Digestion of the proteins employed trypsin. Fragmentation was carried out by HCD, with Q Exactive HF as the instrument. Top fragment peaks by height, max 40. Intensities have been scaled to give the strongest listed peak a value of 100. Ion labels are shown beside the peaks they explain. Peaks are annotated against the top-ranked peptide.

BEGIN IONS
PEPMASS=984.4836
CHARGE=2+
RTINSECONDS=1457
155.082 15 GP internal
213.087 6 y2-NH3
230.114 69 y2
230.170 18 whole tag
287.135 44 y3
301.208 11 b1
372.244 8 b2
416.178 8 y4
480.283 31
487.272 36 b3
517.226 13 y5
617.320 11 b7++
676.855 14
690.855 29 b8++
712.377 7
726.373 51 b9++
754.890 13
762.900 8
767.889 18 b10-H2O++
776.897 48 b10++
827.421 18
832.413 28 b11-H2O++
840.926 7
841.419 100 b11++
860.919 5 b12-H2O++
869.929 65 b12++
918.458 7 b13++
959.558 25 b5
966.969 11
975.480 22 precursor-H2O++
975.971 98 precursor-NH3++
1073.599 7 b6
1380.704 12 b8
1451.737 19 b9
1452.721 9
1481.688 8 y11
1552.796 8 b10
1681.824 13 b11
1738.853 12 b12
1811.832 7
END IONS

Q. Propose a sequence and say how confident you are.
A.
- (+229.16)-AADK(+229.16)DNC(+57.02)FATEGPN 0.99

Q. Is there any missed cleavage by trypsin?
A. Yes, 1; the enzyme did not cut after K4.